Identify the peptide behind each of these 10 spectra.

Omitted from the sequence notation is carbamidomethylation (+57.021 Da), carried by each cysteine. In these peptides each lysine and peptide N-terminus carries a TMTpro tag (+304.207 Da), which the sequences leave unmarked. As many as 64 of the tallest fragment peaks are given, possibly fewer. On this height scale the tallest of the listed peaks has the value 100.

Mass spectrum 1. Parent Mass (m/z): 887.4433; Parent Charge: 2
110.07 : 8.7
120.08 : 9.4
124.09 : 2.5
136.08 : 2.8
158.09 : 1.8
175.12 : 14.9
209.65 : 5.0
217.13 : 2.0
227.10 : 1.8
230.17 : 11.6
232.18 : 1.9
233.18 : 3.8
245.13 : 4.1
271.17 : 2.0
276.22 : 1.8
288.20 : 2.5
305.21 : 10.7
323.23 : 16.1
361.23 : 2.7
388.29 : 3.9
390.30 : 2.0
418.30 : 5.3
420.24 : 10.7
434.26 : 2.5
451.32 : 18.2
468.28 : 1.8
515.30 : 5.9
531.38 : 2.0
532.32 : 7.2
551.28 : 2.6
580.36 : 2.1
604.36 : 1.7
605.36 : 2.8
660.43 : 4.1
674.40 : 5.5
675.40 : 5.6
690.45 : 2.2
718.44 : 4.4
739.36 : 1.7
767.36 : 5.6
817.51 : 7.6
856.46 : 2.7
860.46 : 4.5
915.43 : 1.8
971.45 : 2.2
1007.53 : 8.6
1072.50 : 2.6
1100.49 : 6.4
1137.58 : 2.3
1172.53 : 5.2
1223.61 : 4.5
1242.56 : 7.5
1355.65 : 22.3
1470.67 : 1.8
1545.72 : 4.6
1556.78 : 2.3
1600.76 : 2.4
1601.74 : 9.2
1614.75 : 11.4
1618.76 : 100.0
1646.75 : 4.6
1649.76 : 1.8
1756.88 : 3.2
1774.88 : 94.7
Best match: DMSEFGEAAPFLR, probability 0.99
Ion assignments: 175.12 -> y1; 420.24 -> b1; 305.21 -> tag ion; 120.08 -> imm(F); 1007.53 -> y9; 1242.56 -> b9; 532.32 -> y4; 1100.49 -> b7; 515.30 -> y4-NH3; 767.36 -> b4; 674.40 -> y6; 1223.61 -> y11; 860.46 -> y8; 1072.50 -> a7; 551.28 -> b2; 288.20 -> y2; 971.45 -> b6; 271.17 -> y2-NH3; 158.09 -> y1-NH3; 739.36 -> a4

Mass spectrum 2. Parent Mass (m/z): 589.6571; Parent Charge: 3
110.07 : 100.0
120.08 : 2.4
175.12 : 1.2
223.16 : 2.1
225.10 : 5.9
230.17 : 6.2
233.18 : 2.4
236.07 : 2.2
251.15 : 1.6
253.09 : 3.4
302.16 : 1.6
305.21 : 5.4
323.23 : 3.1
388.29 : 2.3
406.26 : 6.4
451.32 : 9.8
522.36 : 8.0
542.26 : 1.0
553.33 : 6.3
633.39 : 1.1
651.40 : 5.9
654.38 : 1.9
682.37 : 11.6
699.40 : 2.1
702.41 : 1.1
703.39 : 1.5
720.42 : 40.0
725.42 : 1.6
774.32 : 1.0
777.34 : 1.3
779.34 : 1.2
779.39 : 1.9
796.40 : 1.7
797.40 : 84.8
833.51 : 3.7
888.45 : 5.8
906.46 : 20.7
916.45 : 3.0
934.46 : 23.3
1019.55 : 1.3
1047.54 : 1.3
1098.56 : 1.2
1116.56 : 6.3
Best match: TFEDHLS(-h2o)EAK, probability 0.90
Ion assignments: 110.07 -> imm(H); 797.40 -> b4; 720.42 -> y4; 934.46 -> b5; 906.46 -> a5; 682.37 -> b3; 451.32 -> y1; 522.36 -> y2; 406.26 -> b1; 1116.56 -> b7; 553.33 -> b2; 651.40 -> y3; 225.10 -> int(DH-CO); 305.21 -> tag ion; 833.51 -> y5; 253.09 -> int(DH); 916.45 -> b5-H2O; 120.08 -> imm(F); 223.16 -> int(HL-CO); 654.38 -> a3; 779.39 -> b4-H2O; 251.15 -> int(HL); 703.39 -> y4-NH3; 1047.54 -> b6; 1019.55 -> a6; 1098.56 -> b7-H2O; 633.39 -> y3-H2O; 702.41 -> y4-H2O

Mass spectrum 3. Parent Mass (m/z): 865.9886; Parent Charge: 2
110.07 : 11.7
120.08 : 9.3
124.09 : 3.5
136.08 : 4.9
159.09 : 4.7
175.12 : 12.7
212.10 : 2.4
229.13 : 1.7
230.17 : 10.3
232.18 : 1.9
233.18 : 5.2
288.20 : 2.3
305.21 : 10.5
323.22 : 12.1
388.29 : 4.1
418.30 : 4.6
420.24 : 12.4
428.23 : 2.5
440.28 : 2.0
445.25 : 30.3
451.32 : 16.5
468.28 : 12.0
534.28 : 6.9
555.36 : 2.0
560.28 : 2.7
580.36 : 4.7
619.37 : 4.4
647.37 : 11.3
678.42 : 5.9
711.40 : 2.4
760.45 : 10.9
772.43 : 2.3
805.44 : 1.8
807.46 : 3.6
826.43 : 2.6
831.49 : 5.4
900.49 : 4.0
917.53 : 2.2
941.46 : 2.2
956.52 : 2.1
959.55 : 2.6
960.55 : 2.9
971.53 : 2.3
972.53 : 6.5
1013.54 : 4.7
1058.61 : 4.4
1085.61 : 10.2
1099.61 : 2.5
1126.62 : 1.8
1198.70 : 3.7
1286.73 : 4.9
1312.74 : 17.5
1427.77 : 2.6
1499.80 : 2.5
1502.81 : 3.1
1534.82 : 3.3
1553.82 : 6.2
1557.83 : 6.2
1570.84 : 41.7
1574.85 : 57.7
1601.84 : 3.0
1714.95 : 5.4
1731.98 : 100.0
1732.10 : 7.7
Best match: N(deam)NILAQVLDQAAR, probability 0.95 / NN(deam)ILAQVLDQAAR, probability 0.05
Localization is not certain.
Ion assignments (first sequence): 445.25 -> y4; 175.12 -> y1; 420.24 -> b1; 647.37 -> b3; 760.45 -> b4; 305.21 -> tag ion; 534.28 -> b2; 831.49 -> b5; 1286.73 -> b9; 619.37 -> a3; 1058.61 -> b7; 900.49 -> y8; 960.55 -> b6 iso1; 560.28 -> y5; 959.55 -> b6; 428.23 -> y4-NH3; 971.53 -> y9; 772.43 -> y7; 229.13 -> y2-NH3

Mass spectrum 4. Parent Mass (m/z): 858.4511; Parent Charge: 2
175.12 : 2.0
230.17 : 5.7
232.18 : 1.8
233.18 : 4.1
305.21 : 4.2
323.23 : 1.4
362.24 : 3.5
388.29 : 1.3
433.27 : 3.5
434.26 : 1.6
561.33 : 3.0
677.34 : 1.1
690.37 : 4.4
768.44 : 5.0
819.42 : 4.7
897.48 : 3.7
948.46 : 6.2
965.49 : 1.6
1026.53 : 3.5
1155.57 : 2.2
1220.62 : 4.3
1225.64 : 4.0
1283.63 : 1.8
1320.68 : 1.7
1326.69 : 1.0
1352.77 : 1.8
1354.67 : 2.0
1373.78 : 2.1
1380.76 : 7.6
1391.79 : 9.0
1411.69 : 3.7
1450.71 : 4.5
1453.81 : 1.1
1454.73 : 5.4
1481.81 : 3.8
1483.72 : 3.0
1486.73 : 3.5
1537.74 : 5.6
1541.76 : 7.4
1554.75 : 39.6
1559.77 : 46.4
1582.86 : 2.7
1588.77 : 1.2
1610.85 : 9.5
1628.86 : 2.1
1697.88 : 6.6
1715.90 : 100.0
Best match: GAQEEEKTES, probability 0.99
Ion assignments: 1715.90 -> precursor; 1610.85 -> b9; 1380.76 -> b7; 948.46 -> b6; 768.44 -> y4; 819.42 -> b5; 690.37 -> b4; 305.21 -> tag ion; 1481.81 -> b8; 897.48 -> y5; 433.27 -> b2; 1026.53 -> y6; 362.24 -> b1; 561.33 -> b3; 1582.86 -> a9; 1155.57 -> y7; 1354.67 -> y9; 1283.63 -> y8; 1352.77 -> a7; 1453.81 -> a8

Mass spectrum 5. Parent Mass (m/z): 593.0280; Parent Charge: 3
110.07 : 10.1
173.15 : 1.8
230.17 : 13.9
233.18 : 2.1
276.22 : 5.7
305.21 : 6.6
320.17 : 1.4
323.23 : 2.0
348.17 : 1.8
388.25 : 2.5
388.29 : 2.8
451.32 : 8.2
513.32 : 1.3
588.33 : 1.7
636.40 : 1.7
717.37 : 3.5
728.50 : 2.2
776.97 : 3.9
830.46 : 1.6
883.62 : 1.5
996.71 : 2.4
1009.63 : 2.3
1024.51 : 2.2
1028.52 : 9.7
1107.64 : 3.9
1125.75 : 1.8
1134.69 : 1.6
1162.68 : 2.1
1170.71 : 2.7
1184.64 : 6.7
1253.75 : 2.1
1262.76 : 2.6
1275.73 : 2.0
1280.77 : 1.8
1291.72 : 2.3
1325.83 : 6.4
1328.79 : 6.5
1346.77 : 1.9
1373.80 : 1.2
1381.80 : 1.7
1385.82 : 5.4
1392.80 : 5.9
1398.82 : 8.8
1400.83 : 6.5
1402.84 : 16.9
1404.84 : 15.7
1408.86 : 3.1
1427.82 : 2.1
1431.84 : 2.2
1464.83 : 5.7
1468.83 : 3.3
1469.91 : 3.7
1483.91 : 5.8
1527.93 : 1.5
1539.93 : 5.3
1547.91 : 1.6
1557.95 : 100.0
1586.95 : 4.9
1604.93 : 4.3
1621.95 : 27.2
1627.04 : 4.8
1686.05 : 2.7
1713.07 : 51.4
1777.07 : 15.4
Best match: M(ox)AEELKK, probability 0.85
Ion assignments: 1777.07 -> precursor; 451.32 -> y1; 305.21 -> tag ion; 1325.83 -> y6; 717.37 -> b4-CH4SO; 1262.76 -> b6-CH4SO; 996.71 -> y3; 1125.75 -> y4; 588.33 -> b3-CH4SO; 830.46 -> b5-CH4SO; 883.62 -> y2

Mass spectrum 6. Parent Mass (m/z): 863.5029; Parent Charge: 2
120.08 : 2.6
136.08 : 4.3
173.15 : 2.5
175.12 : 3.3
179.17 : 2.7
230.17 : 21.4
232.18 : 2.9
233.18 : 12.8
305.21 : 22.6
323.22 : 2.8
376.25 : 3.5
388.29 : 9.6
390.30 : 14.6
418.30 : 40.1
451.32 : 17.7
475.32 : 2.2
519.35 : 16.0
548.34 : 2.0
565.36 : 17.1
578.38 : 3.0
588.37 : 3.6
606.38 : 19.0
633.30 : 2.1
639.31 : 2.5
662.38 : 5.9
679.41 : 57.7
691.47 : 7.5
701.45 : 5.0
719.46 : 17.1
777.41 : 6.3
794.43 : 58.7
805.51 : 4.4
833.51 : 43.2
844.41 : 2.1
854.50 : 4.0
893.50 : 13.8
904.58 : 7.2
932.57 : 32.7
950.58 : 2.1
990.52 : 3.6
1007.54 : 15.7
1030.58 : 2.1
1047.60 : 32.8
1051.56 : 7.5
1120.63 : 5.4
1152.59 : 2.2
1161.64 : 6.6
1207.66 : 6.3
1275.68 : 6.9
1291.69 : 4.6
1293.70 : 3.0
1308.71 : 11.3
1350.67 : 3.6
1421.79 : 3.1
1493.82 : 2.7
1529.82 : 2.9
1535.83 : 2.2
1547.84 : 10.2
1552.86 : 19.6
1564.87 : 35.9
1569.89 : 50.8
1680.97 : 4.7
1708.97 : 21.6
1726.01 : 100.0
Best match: LTSLNVN(deam)NNK, probability 0.99
Ion assignments: 1726.01 -> precursor; 794.43 -> y4; 679.41 -> y3; 833.51 -> b5; 418.30 -> b1; 1047.60 -> b7; 932.57 -> b6; 305.21 -> tag ion; 606.38 -> b3; 451.32 -> y1; 719.46 -> b4; 565.36 -> y2; 519.35 -> b2; 1007.54 -> y6; 390.30 -> a1; 893.50 -> y5; 1308.71 -> y9; 691.47 -> a4; 904.58 -> a6; 1275.68 -> b9; 1161.64 -> b8; 1207.66 -> y8; 777.41 -> y4-NH3; 662.38 -> y3-NH3; 1120.63 -> y7; 701.45 -> b4-H2O; 1291.69 -> y9-NH3; 805.51 -> a5; 854.50 -> precursor-H2O(2+); 588.37 -> b3-H2O; 990.52 -> y6-NH3; 578.38 -> a3; 1030.58 -> b7-NH3; 548.34 -> y2-NH3

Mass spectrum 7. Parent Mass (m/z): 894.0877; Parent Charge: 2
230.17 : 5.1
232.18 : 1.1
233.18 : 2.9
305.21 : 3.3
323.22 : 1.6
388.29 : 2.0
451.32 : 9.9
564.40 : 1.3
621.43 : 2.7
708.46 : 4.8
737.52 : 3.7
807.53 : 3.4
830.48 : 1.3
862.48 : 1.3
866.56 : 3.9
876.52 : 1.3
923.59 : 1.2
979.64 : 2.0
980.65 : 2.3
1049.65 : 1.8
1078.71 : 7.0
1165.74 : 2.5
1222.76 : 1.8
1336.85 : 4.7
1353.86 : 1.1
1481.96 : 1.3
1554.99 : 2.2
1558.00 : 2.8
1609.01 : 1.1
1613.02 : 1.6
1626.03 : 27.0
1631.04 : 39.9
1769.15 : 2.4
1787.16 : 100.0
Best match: KEIVSGLK via the M+1 peak, probability 0.99
Ion assignments: 451.32 -> y1; 1078.71 -> b4; 708.46 -> y4; 866.56 -> b2; 737.52 -> b1; 807.53 -> y5; 305.21 -> tag ion; 621.43 -> y3; 1165.74 -> b5; 980.65 -> b3 iso1; 979.64 -> b3; 1049.65 -> y7; 1222.76 -> b6; 564.40 -> y2

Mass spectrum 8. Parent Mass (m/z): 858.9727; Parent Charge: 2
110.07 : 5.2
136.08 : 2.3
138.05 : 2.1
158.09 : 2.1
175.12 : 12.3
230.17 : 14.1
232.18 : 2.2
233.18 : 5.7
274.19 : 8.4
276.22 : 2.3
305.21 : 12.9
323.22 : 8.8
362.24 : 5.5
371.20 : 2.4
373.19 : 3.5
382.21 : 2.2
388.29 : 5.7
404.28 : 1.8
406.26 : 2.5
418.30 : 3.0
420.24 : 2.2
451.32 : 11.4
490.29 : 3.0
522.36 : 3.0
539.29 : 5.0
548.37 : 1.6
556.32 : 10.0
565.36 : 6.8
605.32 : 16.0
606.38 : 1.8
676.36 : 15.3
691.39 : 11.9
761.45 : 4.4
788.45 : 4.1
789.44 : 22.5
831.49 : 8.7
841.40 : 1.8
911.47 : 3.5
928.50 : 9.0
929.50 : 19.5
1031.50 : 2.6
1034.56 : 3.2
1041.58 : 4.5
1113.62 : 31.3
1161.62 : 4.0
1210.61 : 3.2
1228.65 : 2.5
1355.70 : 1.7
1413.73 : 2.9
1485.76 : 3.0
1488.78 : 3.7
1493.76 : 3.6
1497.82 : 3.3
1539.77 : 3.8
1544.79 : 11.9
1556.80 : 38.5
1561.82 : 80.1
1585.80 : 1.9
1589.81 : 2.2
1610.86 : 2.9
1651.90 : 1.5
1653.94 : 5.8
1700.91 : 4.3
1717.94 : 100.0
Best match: GQN(deam)ALPFQPANVR, probability 0.98
Ion assignments: 789.44 -> b5; 605.32 -> b3; 676.36 -> b4; 305.21 -> tag ion; 175.12 -> y1; 556.32 -> y5; 928.50 -> y8; 274.19 -> y2; 362.24 -> b1; 539.29 -> y5-NH3; 1041.58 -> y9; 761.45 -> a5; 1161.62 -> b8; 911.47 -> y8-NH3; 373.19 -> int(PFQ); 490.29 -> b2; 371.20 -> y3-NH3; 382.21 -> int(PANV); 158.09 -> y1-NH3; 1355.70 -> y12

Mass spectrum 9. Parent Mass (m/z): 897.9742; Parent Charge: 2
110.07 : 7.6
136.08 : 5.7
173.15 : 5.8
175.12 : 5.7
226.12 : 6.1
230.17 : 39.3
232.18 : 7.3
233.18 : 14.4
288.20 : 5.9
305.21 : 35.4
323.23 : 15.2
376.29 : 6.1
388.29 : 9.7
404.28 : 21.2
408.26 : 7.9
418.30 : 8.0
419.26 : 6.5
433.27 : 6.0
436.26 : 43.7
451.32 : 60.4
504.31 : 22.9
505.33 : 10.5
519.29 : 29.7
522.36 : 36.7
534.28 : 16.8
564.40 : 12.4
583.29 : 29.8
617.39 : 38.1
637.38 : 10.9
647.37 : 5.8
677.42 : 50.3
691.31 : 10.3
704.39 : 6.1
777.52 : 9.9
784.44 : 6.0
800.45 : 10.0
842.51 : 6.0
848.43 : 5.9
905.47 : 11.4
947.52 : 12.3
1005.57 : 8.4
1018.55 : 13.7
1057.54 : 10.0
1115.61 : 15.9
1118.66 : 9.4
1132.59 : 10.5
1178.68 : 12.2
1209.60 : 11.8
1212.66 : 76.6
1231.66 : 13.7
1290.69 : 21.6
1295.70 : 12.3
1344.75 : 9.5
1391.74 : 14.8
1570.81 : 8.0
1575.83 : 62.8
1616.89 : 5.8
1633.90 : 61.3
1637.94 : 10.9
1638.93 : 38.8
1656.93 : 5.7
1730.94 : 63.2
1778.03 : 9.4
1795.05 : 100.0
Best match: MM(ox)PPAFYDAK, probability 0.99
Ion assignments: 1212.66 -> y8; 451.32 -> y1; 436.26 -> b1; 522.36 -> y2; 305.21 -> tag ion; 583.29 -> b2; 519.29 -> b2-CH4SO; 1115.61 -> y7; 1018.55 -> y6; 947.52 -> y5; 1295.70 -> y9-CH4SO; 1209.60 -> b8-CH4SO; 637.38 -> y3; 505.33 -> y2-NH3; 691.31 -> int(PPAFYD); 800.45 -> y4; 408.26 -> a1; 784.44 -> b5-CH4SO; 848.43 -> b5; 136.08 -> imm(Y)

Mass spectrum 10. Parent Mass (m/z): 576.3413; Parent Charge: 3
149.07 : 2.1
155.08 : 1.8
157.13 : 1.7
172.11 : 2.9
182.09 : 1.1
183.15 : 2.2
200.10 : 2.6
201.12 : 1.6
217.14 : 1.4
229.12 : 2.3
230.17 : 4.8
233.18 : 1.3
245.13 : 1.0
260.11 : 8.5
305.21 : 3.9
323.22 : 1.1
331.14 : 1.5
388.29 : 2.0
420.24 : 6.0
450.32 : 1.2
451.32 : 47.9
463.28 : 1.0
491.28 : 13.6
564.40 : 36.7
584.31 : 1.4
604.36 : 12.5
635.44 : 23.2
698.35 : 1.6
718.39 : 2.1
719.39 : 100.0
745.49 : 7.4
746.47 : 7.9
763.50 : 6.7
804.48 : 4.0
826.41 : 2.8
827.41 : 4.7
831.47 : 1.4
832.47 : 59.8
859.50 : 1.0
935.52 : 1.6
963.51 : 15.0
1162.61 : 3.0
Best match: DAIDLMQALK via the M+1 peak, probability 0.99
Ion assignments: 719.39 -> b4; 832.47 -> b5; 451.32 -> y1; 564.40 -> y2; 635.44 -> y3; 963.51 -> b6; 491.28 -> b2; 604.36 -> b3; 260.11 -> int(MQ); 746.47 -> y4-NH3; 745.49 -> y4-H2O; 763.50 -> y4; 420.24 -> b1; 804.48 -> a5; 305.21 -> tag ion; 1162.61 -> b8; 172.11 -> int(QA-CO); 200.10 -> int(QA); 229.12 -> int(ID); 935.52 -> a6; 201.12 -> int(ID-CO); 331.14 -> int(MQA); 217.14 -> int(LM-CO); 463.28 -> a2; 245.13 -> int(LM)

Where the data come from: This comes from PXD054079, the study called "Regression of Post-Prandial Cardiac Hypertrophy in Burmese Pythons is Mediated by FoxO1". The sample material stems from Python bivittatus. Proteins were cut into peptides with trypsin. Mass spectrometer used: Q Exactive HF-X. Processing: isotope clusters collapsed and converted to charge 1; other peaks left as measured.